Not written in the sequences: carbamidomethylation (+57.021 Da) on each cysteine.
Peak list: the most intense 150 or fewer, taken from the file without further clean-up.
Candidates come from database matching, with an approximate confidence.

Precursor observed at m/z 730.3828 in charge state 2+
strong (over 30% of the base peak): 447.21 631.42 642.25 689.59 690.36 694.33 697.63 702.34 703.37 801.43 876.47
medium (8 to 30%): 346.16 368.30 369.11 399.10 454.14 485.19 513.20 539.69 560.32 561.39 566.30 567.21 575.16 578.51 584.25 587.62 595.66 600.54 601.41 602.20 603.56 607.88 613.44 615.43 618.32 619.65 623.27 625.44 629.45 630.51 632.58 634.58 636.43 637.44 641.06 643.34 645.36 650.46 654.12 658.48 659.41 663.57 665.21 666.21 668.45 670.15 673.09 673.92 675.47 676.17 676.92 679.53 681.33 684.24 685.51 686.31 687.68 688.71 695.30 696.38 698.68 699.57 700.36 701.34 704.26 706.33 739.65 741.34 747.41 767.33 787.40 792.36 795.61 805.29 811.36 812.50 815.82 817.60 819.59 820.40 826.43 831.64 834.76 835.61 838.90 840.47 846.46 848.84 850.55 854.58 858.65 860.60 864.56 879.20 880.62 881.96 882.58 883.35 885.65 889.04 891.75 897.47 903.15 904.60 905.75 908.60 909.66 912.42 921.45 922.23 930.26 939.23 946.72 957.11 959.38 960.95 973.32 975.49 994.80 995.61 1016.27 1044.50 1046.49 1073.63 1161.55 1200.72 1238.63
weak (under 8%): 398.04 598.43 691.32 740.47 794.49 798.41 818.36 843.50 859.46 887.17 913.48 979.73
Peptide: QMK[Formyl]NEVAALTAAGK
Confidence: 0.90
Modifications: formylation on K3 | Formula: C61H106N18O21S | Calculated mass: 1458.7501 Da | Error: +0.7 ppm | Bond coverage: 7 of 13 | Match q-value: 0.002 | Source protein: ATP synthase F(1) complex subunit gamma, mitochondrial (Atp5f1c, Q91VR2) | Precursor neutral mass: 1458.751 Da | Residues the ladder does not order: Q1-K3, N4-E5, A11-K14
Fragment matches: y4 346.16, y5 447.21, y6 560.32, y7 631.42, y8 702.34, y9 801.43, y11 1044.50, b3-H2O 398.04, b3-NH3 399.10, b4-NH3 513.20, b5-NH3 642.25, b7-H2O 811.36, b8-NH3 883.35, y6 13C 561.39, y7 13C 632.58, b5-NH3 13C 643.34

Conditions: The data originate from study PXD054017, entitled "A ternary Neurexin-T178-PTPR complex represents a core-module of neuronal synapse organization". The study covers Mus musculus and Rattus norvegicus. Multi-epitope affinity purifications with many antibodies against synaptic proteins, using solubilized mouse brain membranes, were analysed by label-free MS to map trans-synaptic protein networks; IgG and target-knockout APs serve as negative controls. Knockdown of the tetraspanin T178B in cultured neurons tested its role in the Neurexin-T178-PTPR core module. Conditions of this sample: material: brain membrane fraction; treatment: affinity purification with anti-NRX1-3; method: Orbitrap Elite, CID top10. Digestion of the proteins employed trypsin. Low-resolution MS/MS; allow 0.5 m/z on fragment masses.